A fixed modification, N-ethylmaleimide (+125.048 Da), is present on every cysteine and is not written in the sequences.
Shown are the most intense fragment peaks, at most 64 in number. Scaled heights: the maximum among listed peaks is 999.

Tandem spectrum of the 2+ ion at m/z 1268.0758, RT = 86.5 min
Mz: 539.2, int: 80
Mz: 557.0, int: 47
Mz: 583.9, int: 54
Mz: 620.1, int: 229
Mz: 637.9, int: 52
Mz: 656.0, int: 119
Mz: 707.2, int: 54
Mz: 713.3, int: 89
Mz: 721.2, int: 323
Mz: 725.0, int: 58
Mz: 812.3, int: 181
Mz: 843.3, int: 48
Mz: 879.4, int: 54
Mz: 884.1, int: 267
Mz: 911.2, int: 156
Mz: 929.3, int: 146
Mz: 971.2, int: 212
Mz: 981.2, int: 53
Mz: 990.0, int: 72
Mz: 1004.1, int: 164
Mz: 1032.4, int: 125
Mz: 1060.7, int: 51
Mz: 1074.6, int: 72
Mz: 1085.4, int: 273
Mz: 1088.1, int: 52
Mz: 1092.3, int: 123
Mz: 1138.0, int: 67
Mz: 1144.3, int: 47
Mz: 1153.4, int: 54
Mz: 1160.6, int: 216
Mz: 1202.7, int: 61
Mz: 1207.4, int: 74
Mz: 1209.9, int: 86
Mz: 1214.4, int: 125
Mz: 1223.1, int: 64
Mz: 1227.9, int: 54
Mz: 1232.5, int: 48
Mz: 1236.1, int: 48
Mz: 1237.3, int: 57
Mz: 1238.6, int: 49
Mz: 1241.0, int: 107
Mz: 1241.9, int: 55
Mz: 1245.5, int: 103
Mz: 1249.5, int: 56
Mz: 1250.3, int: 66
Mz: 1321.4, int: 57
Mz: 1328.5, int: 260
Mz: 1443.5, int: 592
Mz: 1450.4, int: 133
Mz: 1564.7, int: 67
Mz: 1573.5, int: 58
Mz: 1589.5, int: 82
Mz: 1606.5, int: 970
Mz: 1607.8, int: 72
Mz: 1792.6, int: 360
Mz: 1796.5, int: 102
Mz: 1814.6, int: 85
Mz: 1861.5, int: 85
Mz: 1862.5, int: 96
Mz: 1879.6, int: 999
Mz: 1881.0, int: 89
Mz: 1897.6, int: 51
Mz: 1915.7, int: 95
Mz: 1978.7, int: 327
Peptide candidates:
1. TEVQVVSWYDNENSYTSQMVR | almost certain, 99%
Chemical formula: C109H163N29O39S | Share of listed intensity explained: 71% | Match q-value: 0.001 | Termini: one end was not made by the enzyme | Stretches of unproven order: T1-E2, V3-V5, S17-R21
Interpreted peaks:
Mz: 539.2, int: 80, annotation: b5-H2O
Mz: 557.0, int: 47, annotation: b5
Mz: 583.9, int: 54, annotation: ?
Mz: 620.1, int: 229, annotation: y5
Mz: 637.9, int: 52, annotation: ?
Mz: 656.0, int: 119, annotation: ?
Mz: 707.2, int: 54, annotation: ?
Mz: 713.3, int: 89, annotation: y12-H2O++
Mz: 721.2, int: 323, annotation: y6
Mz: 725.0, int: 58, annotation: ?
Mz: 812.3, int: 181, annotation: ?
Mz: 843.3, int: 48, annotation: ?
Mz: 879.4, int: 54, annotation: ?
Mz: 884.1, int: 267, annotation: y7
Mz: 911.2, int: 156, annotation: b8-H2O
Mz: 929.3, int: 146, annotation: b8
Mz: 971.2, int: 212, annotation: y8
Mz: 981.2, int: 53, annotation: ?
Mz: 990.0, int: 72, annotation: y16++
Mz: 1004.1, int: 164, annotation: ?
Mz: 1032.4, int: 125, annotation: ?
Mz: 1060.7, int: 51, annotation: ?
Mz: 1074.6, int: 72, annotation: ?
Mz: 1085.4, int: 273, annotation: y9
Mz: 1088.1, int: 52, annotation: ?
Mz: 1092.3, int: 123, annotation: b9
Mz: 1138.0, int: 67, annotation: ?
Mz: 1144.3, int: 47, annotation: ?
Mz: 1153.4, int: 54, annotation: y19++
Mz: 1160.6, int: 216, annotation: ?
Mz: 1202.7, int: 61, annotation: ?
Mz: 1207.4, int: 74, annotation: b10
Mz: 1209.9, int: 86, annotation: ?
Mz: 1214.4, int: 125, annotation: y10
Mz: 1223.1, int: 64, annotation: ?
Mz: 1227.9, int: 54, annotation: ?
Mz: 1232.5, int: 48, annotation: ?
Mz: 1236.1, int: 48, annotation: ?
Mz: 1237.3, int: 57, annotation: ?
Mz: 1238.6, int: 49, annotation: ?
Mz: 1241.0, int: 107, annotation: ?
Mz: 1241.9, int: 55, annotation: ?
Mz: 1245.5, int: 103, annotation: ?
Mz: 1249.5, int: 56, annotation: ?
Mz: 1250.3, int: 66, annotation: ?
Mz: 1321.4, int: 57, annotation: b11
Mz: 1328.5, int: 260, annotation: y11
Mz: 1443.5, int: 592, annotation: y12
Mz: 1450.4, int: 133, annotation: b12
Mz: 1564.7, int: 67, annotation: ?
Mz: 1573.5, int: 58, annotation: ?
Mz: 1589.5, int: 82, annotation: y13-NH3
Mz: 1606.5, int: 970, annotation: y13
Mz: 1607.8, int: 72, annotation: ?
Mz: 1792.6, int: 360, annotation: y14
Mz: 1796.5, int: 102, annotation: b15-H2O
Mz: 1814.6, int: 85, annotation: b15
Mz: 1861.5, int: 85, annotation: y15-H2O
Mz: 1862.5, int: 96, annotation: ?
Mz: 1879.6, int: 999, annotation: y15
Mz: 1881.0, int: 89, annotation: ?
Mz: 1897.6, int: 51, annotation: b16-H2O
Mz: 1915.7, int: 95, annotation: b16
Mz: 1978.7, int: 327, annotation: y16

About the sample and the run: Protein digestion was performed with trypsin. Fragmentation: CID; instrument: Orbitrap Fusion Lumos. Fragments were measured at unit resolution, so match them within 0.5 m/z.